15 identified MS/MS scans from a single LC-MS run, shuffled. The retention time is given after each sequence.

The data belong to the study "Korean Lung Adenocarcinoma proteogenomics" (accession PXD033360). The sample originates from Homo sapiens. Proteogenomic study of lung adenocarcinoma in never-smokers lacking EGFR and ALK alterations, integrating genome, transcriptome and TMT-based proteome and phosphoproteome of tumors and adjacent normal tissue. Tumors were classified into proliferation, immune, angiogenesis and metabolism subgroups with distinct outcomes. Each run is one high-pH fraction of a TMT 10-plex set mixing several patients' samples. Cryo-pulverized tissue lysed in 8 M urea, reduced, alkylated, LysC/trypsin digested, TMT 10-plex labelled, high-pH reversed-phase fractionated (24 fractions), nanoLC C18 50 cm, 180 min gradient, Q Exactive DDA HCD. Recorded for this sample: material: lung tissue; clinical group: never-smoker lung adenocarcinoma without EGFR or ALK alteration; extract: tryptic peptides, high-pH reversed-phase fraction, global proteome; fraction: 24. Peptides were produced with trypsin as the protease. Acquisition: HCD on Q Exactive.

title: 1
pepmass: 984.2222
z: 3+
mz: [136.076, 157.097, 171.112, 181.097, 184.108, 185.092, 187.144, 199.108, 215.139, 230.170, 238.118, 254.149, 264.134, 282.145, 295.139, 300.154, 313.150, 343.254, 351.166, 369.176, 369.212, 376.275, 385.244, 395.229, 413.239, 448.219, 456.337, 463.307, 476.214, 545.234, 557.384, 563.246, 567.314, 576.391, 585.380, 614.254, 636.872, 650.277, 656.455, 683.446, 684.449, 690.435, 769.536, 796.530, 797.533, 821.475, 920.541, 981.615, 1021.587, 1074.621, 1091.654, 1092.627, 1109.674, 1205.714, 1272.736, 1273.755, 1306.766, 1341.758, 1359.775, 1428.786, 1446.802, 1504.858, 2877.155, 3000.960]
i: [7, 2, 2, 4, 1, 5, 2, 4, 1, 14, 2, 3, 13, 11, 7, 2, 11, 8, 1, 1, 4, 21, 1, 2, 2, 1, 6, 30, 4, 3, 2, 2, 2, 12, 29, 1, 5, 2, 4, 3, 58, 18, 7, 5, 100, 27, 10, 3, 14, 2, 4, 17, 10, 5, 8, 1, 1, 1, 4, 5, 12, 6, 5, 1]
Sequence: (tmt)-LLEVIPSQYSSPTTIATVMNLSK(tmt)
Estimated probability: 0.99
Alternative assignments: none
Annotated peaks: 136.076 (imm Y), 157.097 (int. PS-CO), 171.112 (int. PT-CO), 181.097 (int. PT-H2O), 185.092 (int. PS), 187.144 (int. TI-CO), 199.108 (int. PT), 215.139 (int. TI), 230.170 (whole tag), 282.145 (int. PTT-H2O), 295.139 (int. PSQ-H2O), 300.154 (int. PTT), 313.150 (int. PSQ), 343.254 (b1), 376.275 (y1), 385.244 (int. IATV), 413.239 (int. PTTI), 456.337 (b2), 463.307 (y2), 476.214 (int. PSQY), 557.384 (a3), 563.246 (int. PSQYS), 576.391 (y3), 585.380 (b3), 650.277 (int. PSQYSS), 656.455 (a4), 684.449 (b4), 690.435 (y4), 769.536 (a5), 797.533 (b5), 821.475 (y5), 920.541 (y6), 981.615 (b7), 1021.587 (y7), 1074.621 (y8-H2O), 1092.627 (y8), 1109.674 (b8), 1205.714 (y9), 1272.736 (b9), 1306.766 (y10), 1341.758 (b10-H2O), 1359.775 (b10), 1428.786 (b11-H2O), 1446.802 (b11), 1504.858 (y12)
Recorded at 178.5 min

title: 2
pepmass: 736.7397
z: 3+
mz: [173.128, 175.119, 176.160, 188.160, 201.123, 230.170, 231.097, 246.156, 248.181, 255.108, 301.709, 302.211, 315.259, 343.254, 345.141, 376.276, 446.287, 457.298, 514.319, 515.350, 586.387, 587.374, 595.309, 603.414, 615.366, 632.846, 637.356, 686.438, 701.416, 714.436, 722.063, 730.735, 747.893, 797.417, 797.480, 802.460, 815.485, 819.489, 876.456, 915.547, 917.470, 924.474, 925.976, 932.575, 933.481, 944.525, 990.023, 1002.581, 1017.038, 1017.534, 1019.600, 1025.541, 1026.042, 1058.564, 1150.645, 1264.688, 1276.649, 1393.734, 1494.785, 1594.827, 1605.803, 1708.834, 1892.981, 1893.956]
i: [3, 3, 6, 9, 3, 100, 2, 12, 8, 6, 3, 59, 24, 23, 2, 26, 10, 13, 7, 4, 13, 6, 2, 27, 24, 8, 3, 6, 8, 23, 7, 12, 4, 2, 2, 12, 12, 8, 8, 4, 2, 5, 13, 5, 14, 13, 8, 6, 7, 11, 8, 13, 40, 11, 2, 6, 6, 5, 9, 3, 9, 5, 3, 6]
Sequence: (tmt)-INGTVTENMSLTDARK(tmt)
Estimated probability: 0.99
Alternative assignments: none
Annotated peaks: 173.128 (int. TV-CO), 201.123 (int. TV), 230.170 (whole tag), 231.097 (int. TE), 302.211 (y3++), 315.259 (a1), 343.254 (b1), 345.141 (int. TEN), 376.276 (y1), 457.298 (b2), 514.319 (b3), 515.350 (y2-NH3), 586.387 (y3-NH3), 587.374 (a4), 603.414 (y3), 615.366 (b4), 632.846 (y9++), 686.438 (a5), 701.416 (y4-NH3), 714.436 (b5), 730.735 (p-H2O+++), 747.893 (y11++), 802.460 (y5-NH3), 815.485 (b6), 819.489 (y5), 876.456 (y14++), 915.547 (y6-NH3), 924.474 (y15-H2O++), 932.575 (y6), 933.481 (y15++), 944.525 (b7), 1002.581 (y7-NH3), 1019.600 (y7), 1058.564 (b8), 1150.645 (y8), 1264.688 (y9), 1276.649 (b10), 1393.734 (y10), 1494.785 (y11), 1605.803 (b13)
Recorded at 128.9 min

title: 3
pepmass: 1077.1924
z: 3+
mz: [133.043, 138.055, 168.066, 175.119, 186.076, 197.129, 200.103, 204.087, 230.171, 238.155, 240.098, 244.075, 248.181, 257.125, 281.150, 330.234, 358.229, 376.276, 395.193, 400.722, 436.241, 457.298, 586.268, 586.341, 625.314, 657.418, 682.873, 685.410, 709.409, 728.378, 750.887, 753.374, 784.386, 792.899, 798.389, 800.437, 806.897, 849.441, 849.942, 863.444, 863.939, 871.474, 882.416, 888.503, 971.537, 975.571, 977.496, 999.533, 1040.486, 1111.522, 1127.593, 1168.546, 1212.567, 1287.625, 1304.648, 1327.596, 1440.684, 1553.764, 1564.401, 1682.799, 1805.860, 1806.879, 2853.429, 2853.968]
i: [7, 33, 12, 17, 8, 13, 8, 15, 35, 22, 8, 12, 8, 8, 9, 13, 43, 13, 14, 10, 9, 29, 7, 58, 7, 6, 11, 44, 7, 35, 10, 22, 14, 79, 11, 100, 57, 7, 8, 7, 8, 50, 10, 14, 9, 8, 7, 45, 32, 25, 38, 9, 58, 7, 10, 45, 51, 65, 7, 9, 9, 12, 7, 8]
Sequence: (tmt)-QVEVDAQQC(cam)M(ox)LEILDTAGTEQFTAMR
Estimated probability: 0.90
Alternative assignments: none
Annotated peaks: 133.043 (imm C(cam)), 175.119 (y1), 200.103 (int. AQ), 230.171 (whole tag), 257.125 (int. QQ), 330.234 (a1), 358.229 (b1), 457.298 (b2), 586.341 (b3), 625.314 (y5), 657.418 (a4), 685.410 (b4), 753.374 (y6), 800.437 (b5), 871.474 (b6), 882.416 (y7), 971.537 (a7), 999.533 (b7), 1040.486 (y9), 1111.522 (y10), 1127.593 (b8), 1212.567 (y11), 1287.625 (b9), 1327.596 (y12), 1440.684 (y13), 1553.764 (y14), 1682.799 (y15)
Recorded at 155.6 min

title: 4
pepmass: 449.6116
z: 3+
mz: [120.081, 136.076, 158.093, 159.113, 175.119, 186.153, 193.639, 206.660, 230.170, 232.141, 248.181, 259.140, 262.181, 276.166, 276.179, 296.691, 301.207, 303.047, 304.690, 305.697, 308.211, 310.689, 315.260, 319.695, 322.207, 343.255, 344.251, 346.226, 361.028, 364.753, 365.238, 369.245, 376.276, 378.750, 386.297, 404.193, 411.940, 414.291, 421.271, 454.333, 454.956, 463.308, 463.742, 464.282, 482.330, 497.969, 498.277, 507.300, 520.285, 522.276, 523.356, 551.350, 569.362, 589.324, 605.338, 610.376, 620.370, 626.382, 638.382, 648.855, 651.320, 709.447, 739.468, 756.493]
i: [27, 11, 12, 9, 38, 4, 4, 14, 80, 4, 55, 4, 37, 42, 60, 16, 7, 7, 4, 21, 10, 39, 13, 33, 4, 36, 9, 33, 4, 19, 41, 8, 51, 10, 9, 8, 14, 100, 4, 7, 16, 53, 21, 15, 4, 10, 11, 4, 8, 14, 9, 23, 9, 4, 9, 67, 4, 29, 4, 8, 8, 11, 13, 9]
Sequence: (tmt)-IAHSVFSK(tmt)
Estimated probability: 0.99
Alternative assignments: none
Annotated peaks: 120.081 (imm F), 230.170 (whole tag), 276.179 (b3++), 310.689 (b4-H2O++), 315.260 (a1), 319.695 (b4++), 343.255 (b1), 376.276 (y1), 386.297 (a2), 414.291 (b2), 463.308 (y2), 523.356 (a3), 551.350 (b3), 610.376 (y3), 620.370 (b4-H2O), 638.382 (b4), 709.447 (y4)
Recorded at 115.9 min

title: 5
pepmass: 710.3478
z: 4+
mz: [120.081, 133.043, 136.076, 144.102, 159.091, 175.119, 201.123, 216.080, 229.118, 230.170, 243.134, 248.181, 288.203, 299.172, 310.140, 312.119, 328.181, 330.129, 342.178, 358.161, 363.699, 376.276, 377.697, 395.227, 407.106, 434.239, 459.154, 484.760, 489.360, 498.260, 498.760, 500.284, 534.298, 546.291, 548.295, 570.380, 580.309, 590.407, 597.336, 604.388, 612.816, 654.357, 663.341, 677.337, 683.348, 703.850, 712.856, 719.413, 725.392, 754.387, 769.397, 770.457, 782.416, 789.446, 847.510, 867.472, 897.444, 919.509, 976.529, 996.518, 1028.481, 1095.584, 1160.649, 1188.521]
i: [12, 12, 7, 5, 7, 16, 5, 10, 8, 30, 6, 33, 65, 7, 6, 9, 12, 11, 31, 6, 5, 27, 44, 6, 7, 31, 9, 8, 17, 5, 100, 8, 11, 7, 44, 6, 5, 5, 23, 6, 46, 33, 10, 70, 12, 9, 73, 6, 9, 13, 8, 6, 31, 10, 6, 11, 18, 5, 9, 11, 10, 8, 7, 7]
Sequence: (tmt)-C(cam)VGHALEVEEALLC(cam)MDGAGPPDLR
Estimated probability: 0.99
Alternative assignments: none
Annotated peaks: 133.043 (imm C(cam)), 175.119 (y1), 201.123 (int. EV-CO), 229.118 (int. EV), 230.170 (whole tag), 243.134 (int. LE), 288.203 (y2), 299.172 (y5++), 310.140 (int. PPD), 312.119 (int. EEA-H2O), 330.129 (int. EEA), 342.178 (b4++), 358.161 (int. EVE), 377.697 (b5++), 407.106 (int. C(cam)MD), 434.239 (b6++), 498.760 (b7++), 500.284 (y4), 546.291 (b3), 548.295 (b8++), 580.309 (y5-NH3), 597.336 (y5), 612.816 (b9++), 654.357 (y6), 677.337 (b10++), 683.348 (b4), 703.850 (b11-H2O++), 712.856 (b11++), 725.392 (y7), 754.387 (b5), 769.397 (b12++), 782.416 (y8), 867.472 (b6), 897.444 (y9), 996.518 (b7), 1028.481 (y10), 1095.584 (b8), 1188.521 (y11)
Recorded at 167.4 min

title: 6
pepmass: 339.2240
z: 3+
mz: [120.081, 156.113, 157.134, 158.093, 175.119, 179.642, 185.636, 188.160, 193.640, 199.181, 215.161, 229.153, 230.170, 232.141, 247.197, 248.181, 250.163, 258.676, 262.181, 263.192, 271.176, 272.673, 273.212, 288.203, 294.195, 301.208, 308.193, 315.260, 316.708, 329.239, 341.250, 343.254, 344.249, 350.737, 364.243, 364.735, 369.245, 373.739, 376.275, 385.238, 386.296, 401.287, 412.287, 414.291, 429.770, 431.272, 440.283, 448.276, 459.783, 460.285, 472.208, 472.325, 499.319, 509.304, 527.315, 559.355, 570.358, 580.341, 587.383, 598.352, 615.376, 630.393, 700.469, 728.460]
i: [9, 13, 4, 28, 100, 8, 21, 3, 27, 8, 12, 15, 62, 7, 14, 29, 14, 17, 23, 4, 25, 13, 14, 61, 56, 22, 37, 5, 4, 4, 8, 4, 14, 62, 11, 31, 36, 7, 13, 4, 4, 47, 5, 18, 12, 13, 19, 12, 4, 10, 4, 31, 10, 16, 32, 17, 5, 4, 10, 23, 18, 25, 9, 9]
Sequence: (tmt)-RASAILR
Estimated probability: 0.99
Alternative assignments: none
Annotated peaks: 158.093 (y1-NH3), 175.119 (y1), 193.640 (b1++), 230.170 (whole tag), 271.176 (y2-NH3), 272.673 (b3++), 288.203 (y2), 308.193 (b4++), 364.735 (b5++), 401.287 (y3), 440.283 (b2-NH3), 472.325 (y4), 527.315 (b3-NH3), 559.355 (y5), 587.383 (a4), 598.352 (b4-NH3), 615.376 (b4), 630.393 (y6), 700.469 (a5), 728.460 (b5)
Recorded at 78.5 min

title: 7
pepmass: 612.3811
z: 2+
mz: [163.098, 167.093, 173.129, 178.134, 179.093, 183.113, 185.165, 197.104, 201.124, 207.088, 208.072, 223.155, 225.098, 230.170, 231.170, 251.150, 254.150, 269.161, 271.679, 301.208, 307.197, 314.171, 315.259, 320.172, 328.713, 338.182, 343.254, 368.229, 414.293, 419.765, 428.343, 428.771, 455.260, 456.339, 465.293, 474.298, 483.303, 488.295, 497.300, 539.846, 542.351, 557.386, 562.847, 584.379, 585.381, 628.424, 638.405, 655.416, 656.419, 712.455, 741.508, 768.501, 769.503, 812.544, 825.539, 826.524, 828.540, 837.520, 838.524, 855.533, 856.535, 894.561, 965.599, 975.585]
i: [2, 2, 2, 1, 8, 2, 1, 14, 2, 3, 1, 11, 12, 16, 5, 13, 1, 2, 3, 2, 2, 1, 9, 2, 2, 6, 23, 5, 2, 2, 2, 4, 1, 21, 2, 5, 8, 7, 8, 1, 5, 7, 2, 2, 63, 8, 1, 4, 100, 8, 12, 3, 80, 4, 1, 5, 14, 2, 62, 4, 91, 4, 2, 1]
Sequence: (tmt)-LLEALSHLV
Estimated probability: 0.99
Alternative assignments: none
Annotated peaks: 173.129 (int. LS-CO), 183.113 (int. LS-H2O), 197.104 (int. SH-CO), 201.124 (int. LS), 207.088 (int. SH-H2O), 223.155 (int. HL-CO), 225.098 (int. SH), 230.170 (whole tag), 231.170 (y2), 251.150 (int. HL), 314.171 (int. LEA), 315.259 (a1), 320.172 (int. LSH-H2O), 338.182 (int. LSH), 343.254 (b1), 368.229 (y3), 428.343 (a2), 455.260 (y4), 456.339 (b2), 488.295 (b7-H2O++), 497.300 (b7++), 557.386 (a3), 585.381 (b3), 628.424 (a4), 638.405 (b4-H2O), 656.419 (b4), 741.508 (a5), 769.503 (b5), 828.540 (a6), 838.524 (b6-H2O), 856.535 (b6), 975.585 (b7-H2O)
Recorded at 180.2 min

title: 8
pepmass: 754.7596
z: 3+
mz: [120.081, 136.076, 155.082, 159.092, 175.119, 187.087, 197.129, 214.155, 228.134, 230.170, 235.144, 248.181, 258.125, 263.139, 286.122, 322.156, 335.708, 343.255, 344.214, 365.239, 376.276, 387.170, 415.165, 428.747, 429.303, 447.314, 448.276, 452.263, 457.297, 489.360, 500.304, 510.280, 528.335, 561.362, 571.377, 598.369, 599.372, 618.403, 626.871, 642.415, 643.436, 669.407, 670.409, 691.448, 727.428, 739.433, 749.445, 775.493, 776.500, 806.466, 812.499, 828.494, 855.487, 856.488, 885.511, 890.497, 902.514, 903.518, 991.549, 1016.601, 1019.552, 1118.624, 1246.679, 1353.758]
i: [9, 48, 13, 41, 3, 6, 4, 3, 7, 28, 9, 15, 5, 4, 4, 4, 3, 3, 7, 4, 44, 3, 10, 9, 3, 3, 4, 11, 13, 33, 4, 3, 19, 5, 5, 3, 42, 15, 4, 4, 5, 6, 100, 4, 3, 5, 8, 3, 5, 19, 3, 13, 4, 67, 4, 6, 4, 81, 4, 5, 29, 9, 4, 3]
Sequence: (tmt)-NLAAAWYVQIPGMEIK(tmt)
Estimated probability: 0.99
Alternative assignments: none
Annotated peaks: 136.076 (imm Y), 155.082 (int. PG), 159.092 (imm W), 228.134 (int. VQ), 230.170 (whole tag), 235.144 (int. YV-CO), 258.125 (int. AW), 263.139 (int. YV), 286.122 (int. PGM), 344.214 (b1), 376.276 (y1), 415.165 (int. PGME), 429.303 (a2), 452.263 (y6++), 457.297 (b2), 489.360 (y2), 528.335 (b3), 571.377 (a4), 599.372 (b4), 618.403 (y3), 642.415 (a5), 670.409 (b5), 749.445 (y4), 806.466 (y5), 828.494 (a6), 856.488 (b6), 885.511 (y6-H2O), 903.518 (y6), 1016.601 (y7), 1019.552 (b7), 1118.624 (b8), 1246.679 (b9)
Recorded at 176.1 min

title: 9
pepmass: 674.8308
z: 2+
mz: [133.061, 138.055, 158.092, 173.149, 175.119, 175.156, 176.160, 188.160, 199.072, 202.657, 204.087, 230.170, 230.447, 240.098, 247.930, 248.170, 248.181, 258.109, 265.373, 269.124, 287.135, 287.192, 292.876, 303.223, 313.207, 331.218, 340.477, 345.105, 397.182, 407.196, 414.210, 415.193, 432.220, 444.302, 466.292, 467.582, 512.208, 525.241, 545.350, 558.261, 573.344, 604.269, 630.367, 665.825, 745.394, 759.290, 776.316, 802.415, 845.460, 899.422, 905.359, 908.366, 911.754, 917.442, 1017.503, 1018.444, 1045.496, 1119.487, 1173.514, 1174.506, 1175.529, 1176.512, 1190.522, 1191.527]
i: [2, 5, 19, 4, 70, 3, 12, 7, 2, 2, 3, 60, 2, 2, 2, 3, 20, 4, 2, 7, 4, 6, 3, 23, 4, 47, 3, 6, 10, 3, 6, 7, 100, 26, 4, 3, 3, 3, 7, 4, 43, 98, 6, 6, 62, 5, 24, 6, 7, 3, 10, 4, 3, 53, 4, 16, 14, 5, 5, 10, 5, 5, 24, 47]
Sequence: (tmt)-TLEGDGDQER
Estimated probability: 0.99
Alternative assignments: none
Annotated peaks: 158.092 (y1-NH3), 175.119 (y1), 230.170 (whole tag), 240.098 (int. QE-H2O), 258.109 (int. QE), 287.135 (y2-NH3), 303.223 (a1), 331.218 (b1), 345.105 (int. GDGD), 414.210 (y3-H2O), 415.193 (y3-NH3), 432.220 (y3), 444.302 (b2), 545.350 (a3), 573.344 (b3), 604.269 (y5), 630.367 (b4), 665.825 (p-H2O++), 745.394 (b5), 759.290 (y7-NH3), 776.316 (y7), 802.415 (b6), 905.359 (y8), 917.442 (b7), 1017.503 (a8), 1018.444 (y9), 1045.496 (b8)
Recorded at 85.2 min

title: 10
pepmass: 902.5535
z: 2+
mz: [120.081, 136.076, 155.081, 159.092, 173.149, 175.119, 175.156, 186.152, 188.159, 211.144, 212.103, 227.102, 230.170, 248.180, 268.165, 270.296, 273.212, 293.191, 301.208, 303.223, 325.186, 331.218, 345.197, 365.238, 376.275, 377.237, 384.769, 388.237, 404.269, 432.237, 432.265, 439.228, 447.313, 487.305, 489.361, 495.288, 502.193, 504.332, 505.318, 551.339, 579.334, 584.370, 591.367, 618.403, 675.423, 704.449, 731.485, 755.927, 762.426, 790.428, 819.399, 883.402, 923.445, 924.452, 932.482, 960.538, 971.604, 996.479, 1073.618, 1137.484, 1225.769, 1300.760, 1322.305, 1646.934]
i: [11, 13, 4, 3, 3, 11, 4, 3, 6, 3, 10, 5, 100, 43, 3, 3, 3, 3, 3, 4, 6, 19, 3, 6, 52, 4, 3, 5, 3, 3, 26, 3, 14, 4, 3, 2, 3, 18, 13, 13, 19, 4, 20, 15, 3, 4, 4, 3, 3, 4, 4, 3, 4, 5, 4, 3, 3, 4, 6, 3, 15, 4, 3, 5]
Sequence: (tmt)-TTFPNLGLLLEK(tmt)
Estimated probability: 0.99
Alternative assignments: none
Annotated peaks: 120.081 (imm F), 230.170 (whole tag), 303.223 (a1), 325.186 (int. PNL), 331.218 (b1), 376.275 (y1), 404.269 (a2), 432.265 (b2), 487.305 (y2-H2O), 505.318 (y2), 551.339 (a3), 579.334 (b3), 618.403 (y3), 731.485 (y4), 790.428 (b5), 960.538 (b7), 1073.618 (b8), 1225.769 (y9)
Recorded at 175.5 min

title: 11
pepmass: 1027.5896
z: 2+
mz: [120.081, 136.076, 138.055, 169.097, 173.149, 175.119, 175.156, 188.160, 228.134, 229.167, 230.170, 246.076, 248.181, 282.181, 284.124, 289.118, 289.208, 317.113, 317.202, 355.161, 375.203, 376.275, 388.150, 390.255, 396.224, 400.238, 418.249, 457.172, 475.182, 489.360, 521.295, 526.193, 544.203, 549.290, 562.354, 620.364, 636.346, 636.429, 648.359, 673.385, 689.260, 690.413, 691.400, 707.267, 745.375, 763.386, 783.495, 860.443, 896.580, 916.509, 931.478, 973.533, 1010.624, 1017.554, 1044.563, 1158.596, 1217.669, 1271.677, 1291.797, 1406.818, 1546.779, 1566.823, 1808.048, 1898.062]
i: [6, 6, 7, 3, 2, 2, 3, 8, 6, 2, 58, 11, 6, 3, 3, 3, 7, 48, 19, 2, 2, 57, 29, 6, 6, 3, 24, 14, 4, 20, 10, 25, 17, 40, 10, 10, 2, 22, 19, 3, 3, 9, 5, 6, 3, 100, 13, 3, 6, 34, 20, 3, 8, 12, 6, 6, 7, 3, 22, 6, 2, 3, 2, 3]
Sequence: (tmt)-STMVDPAINLFFLK(tmt)
Estimated probability: 0.99
Alternative assignments: none
Annotated peaks: 120.081 (imm F), 169.097 (int. PA), 228.134 (int. IN), 230.170 (whole tag), 282.181 (int. PAI), 284.124 (int. DPA), 289.208 (a1), 317.202 (b1), 375.203 (int. NLF), 376.275 (y1), 390.255 (a2), 396.224 (int. PAIN), 400.238 (b2-H2O), 418.249 (b2), 489.360 (y2), 521.295 (a3), 549.290 (b3), 562.354 (y7++), 620.364 (a4), 636.429 (y3), 648.359 (b4), 745.375 (b5-H2O), 763.386 (b5), 783.495 (y4), 860.443 (b6), 896.580 (y5), 931.478 (b7), 1010.624 (y6), 1044.563 (b8), 1158.596 (b9), 1271.677 (b10), 1291.797 (y9), 1406.818 (y10)
Recorded at 180.0 min

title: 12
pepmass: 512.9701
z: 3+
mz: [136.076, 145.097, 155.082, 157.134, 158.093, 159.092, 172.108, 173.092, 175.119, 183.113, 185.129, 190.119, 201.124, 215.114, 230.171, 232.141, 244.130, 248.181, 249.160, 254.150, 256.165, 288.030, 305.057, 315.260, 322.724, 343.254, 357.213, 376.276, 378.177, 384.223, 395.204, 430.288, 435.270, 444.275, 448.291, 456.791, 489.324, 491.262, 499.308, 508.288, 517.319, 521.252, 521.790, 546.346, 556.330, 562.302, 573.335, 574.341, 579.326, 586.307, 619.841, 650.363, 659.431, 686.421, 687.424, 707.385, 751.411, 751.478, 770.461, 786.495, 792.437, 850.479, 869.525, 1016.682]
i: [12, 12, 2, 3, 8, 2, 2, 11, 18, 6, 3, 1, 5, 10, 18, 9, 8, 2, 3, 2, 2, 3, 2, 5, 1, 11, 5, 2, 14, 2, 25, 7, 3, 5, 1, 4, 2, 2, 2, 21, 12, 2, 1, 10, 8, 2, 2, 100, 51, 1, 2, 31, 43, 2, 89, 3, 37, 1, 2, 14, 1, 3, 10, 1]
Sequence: (tmt)-LSSGLVTAALYGR
Estimated probability: 0.99
Alternative assignments: none
Annotated peaks: 136.076 (imm Y), 145.097 (int. TA-CO), 155.082 (int. TA-H2O), 157.134 (int. AL-CO), 158.093 (y1-NH3), 173.092 (int. TA), 175.119 (y1), 183.113 (int. VT-H2O), 185.129 (int. AL), 201.124 (int. VT), 215.114 (y2-NH3), 230.171 (whole tag), 232.141 (y2), 244.130 (int. TAA), 256.165 (int. AAL), 315.260 (a1), 343.254 (b1), 357.213 (int. SGLV), 378.177 (y3-NH3), 395.204 (y3), 430.288 (b2), 489.324 (a3), 491.262 (y4-NH3), 499.308 (b3-H2O), 508.288 (y4), 517.319 (b3), 546.346 (a4), 556.330 (b4-H2O), 562.302 (y5-NH3), 574.341 (b4), 579.326 (y5), 650.363 (y6), 659.431 (a5), 687.424 (b5), 751.411 (y7), 786.495 (b6), 850.479 (y8), 869.525 (b7-H2O)
Recorded at 160.8 min

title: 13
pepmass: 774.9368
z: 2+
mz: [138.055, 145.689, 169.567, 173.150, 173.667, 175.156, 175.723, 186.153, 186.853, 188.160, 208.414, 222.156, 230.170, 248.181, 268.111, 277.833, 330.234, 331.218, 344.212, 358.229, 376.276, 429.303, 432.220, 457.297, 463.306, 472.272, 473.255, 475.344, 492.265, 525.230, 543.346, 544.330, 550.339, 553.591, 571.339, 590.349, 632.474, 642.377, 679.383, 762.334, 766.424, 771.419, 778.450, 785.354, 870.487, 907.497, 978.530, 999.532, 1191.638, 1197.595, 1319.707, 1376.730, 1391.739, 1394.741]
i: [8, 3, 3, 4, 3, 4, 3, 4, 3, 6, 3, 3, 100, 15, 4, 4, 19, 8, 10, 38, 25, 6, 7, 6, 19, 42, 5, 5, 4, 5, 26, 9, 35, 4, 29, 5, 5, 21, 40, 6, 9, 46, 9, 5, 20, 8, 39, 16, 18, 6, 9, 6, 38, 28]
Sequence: (tmt)-QNVAEVESSK(tmt)
Estimated probability: 0.99
Alternative assignments: none
Annotated peaks: 230.170 (whole tag), 330.234 (a1), 358.229 (b1), 376.276 (y1), 463.306 (y2), 472.272 (b2), 543.346 (a3), 550.339 (y3), 571.339 (b3), 642.377 (b4), 679.383 (y4), 766.424 (p-NH3++), 771.419 (b5), 778.450 (y5), 870.487 (b6), 907.497 (y6), 978.530 (y7), 999.532 (b7), 1191.638 (y9)
Recorded at 102.9 min

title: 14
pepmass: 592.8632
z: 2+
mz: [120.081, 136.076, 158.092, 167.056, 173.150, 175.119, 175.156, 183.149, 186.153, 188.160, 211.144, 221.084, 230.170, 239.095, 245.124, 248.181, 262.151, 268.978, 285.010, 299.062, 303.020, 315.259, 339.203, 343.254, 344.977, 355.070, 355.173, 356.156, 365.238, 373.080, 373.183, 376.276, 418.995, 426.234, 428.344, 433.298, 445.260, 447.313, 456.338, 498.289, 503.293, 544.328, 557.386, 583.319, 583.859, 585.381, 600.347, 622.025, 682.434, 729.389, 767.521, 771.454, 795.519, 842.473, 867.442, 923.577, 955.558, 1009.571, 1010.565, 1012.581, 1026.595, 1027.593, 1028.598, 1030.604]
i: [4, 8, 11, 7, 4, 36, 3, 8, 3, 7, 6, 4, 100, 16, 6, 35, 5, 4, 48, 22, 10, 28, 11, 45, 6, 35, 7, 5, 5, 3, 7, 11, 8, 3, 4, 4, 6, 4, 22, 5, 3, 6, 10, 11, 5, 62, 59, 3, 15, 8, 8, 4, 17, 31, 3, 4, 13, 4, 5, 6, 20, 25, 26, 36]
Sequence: (tmt)-IIEPIQSR
Estimated probability: 0.99
Alternative assignments: none
Annotated peaks: 158.092 (y1-NH3), 175.119 (y1), 183.149 (int. PI-CO), 211.144 (int. PI), 230.170 (whole tag), 245.124 (y2-NH3), 262.151 (y2), 315.259 (a1), 339.203 (int. PIQ), 343.254 (b1), 373.183 (y3-NH3), 426.234 (int. PIQS), 428.344 (a2), 456.338 (b2), 503.293 (y4), 557.386 (a3), 583.319 (y5-NH3), 583.859 (p-H2O++), 585.381 (b3), 600.347 (y5), 682.434 (b4), 729.389 (y6), 767.521 (a5), 795.519 (b5), 842.473 (y7), 923.577 (b6)
Recorded at 125.4 min

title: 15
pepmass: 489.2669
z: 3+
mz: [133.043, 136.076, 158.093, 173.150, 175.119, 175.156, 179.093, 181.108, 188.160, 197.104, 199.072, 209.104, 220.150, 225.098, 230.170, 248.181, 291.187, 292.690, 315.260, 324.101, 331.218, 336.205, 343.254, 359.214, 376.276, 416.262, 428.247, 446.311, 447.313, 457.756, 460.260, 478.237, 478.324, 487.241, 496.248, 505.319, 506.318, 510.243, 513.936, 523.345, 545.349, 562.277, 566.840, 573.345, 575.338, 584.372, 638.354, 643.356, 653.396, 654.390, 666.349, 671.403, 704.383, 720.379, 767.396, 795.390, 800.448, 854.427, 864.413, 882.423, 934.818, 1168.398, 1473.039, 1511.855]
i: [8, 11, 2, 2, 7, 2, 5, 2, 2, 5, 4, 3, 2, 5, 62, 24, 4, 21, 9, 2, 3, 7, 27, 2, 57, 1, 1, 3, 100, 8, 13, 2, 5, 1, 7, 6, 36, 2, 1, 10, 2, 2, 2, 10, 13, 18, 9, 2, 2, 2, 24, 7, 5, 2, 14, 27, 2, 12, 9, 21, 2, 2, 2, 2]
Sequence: (tmt)-LYC(cam)ESHAK(tmt)
Estimated probability: 0.99
Alternative assignments: none
Annotated peaks: 133.043 (imm C(cam)), 136.076 (imm Y), 181.108 (int. HA-CO), 197.104 (int. SH-CO), 209.104 (int. HA), 225.098 (int. SH), 230.170 (whole tag), 292.690 (y3++), 315.260 (a1), 324.101 (int. YC(cam)), 336.205 (y4++), 343.254 (b1), 376.276 (y1), 447.313 (y2), 478.324 (a2), 506.318 (b2), 510.243 (b6++), 562.277 (y7++), 584.372 (y3), 638.354 (a3), 653.396 (y4-H2O), 666.349 (b3), 671.403 (y4), 767.396 (a4), 795.390 (b4), 800.448 (y5), 854.427 (a5), 864.413 (b5-H2O), 882.423 (b5)
Recorded at 91.8 min